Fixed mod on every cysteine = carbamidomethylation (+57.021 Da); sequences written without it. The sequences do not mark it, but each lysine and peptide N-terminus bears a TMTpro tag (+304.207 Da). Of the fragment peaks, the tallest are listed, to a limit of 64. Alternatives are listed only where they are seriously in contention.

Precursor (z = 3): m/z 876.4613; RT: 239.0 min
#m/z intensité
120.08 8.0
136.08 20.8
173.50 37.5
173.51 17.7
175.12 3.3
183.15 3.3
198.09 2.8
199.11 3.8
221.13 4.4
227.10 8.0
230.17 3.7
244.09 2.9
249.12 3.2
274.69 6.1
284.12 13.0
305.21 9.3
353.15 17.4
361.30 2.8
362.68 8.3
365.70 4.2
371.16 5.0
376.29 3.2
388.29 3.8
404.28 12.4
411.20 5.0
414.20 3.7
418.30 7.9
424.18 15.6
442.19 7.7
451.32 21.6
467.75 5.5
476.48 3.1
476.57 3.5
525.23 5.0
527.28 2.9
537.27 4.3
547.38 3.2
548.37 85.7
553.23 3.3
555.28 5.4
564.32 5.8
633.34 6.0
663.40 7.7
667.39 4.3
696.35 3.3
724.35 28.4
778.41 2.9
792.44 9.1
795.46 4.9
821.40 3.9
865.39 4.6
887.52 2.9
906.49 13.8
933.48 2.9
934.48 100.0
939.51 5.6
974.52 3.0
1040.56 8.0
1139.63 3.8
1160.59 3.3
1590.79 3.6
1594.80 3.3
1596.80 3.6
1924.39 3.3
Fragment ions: y1 at 451.32; y2 at 548.37; y2 2+ at 274.69; y3 at 663.40; y4 at 792.44; y5 at 939.51; y6 at 1040.56; y7 at 1139.63; b1 at 404.28; b2 at 564.32; b3 at 724.35; b4 at 821.40; b5 at 934.48; b7 at 1160.59; a1 at 376.29; a3 at 696.35; a5 at 906.49; int PE-CO at 199.11; int TF-CO at 221.13; int PE at 227.10; int TF at 249.12; int PEG at 284.12; int PEGS at 371.16; int PEGSA at 442.19; int PEGSAL at 555.28; imm F at 120.08; tag ion at 305.21
Best hit: VCCPLPEGSALVTFEDPK
Conf.: 99%
Next best: none
Modified residues: only the fixed ones | Elemental formula: C104[13C]14H189N23[15N]4O35S2 | Theoretical neutral mass: 2626.3632 Da | Bond coverage: 13 of 17 | From protein: Interferon-induced 35 kDa protein homolog (Ifi35, Q9D8C4) | Measured neutral mass: 2626.362 Da | Stretches of unproven order: P6-E7, G8-L11

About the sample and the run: Organism: Mus musculus. The protease used was trypsin. Peptides were fragmented with HCD and the spectra were recorded on Orbitrap Fusion.